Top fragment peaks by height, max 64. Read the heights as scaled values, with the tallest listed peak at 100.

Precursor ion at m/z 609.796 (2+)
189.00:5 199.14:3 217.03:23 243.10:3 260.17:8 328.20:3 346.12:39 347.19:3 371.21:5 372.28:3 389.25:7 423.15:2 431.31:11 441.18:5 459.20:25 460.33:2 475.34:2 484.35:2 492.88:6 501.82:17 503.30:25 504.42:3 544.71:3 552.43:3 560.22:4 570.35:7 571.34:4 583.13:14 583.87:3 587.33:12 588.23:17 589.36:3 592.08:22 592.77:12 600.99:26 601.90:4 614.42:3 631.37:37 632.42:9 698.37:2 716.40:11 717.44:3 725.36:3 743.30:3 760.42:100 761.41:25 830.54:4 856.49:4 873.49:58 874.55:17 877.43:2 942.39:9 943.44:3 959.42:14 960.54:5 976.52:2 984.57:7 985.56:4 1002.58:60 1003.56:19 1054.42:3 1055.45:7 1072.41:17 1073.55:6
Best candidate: SEEIEQNELK (0.99)
Modifications: none | Monoisotopic mass: 1217.5776 Da | Matched intensity: 85% | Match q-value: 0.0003
Ions assigned:
  189.00 a2
  199.14 b2-18
  217.03 b2
  243.10 y2-17
  260.17 y2
  328.20 b3-18
  346.12 b3
  371.21 y3-18
  389.25 y3
  431.31 a4
  441.18 b4-18
  459.20 b4
  460.33 b4 iso1
  501.82 y8(2+)
  503.30 y4
  504.42 y4 iso1
  570.35 b5-18
  588.23 b5
  589.36 b5 iso1
  600.99 p-18(2+)
  614.42 y5-17
  631.37 y5
  632.42 y5 iso1
  698.37 b6-18
  716.40 b6
  717.44 b6 iso1
  743.30 y6-17
  760.42 y6
  761.41 y6 iso1
  856.49 y7-17
  873.49 y7
  874.55 y7 iso1
  942.39 b8-17
  943.44 b8-17 iso1
  959.42 b8
  960.54 b8 iso1
  984.57 y8-18
  1002.58 y8
  1003.56 y8 iso1
  1054.42 b9-18
  1055.45 b9-17
  1072.41 b9
  1073.55 b9 iso1

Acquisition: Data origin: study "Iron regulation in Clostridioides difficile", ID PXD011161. Sample origin: Clostridioides difficile 050-P50-2011. The study examines how Clostridioides difficile adapts to iron limitation and what role the ferric uptake regulator Fur plays, using transcriptomics, proteomics and metabolomics. Wild type and a fur mutant were grown in minimal medium with low (0.2 µM) or high (15 µM) iron and harvested in exponential phase. Recorded for this sample: material: cells (cytoplasmic proteome); genotype: wild type; treatment: high iron; dose: 15 µM iron; time: exponential growth phase; medium: Clostridium difficile minimal medium (CDMM). Digestion protease: trypsin. How were the spectra acquired? On LTQ Orbitrap Elite, using CID. Low-resolution MS/MS; allow 0.5 m/z on fragment masses.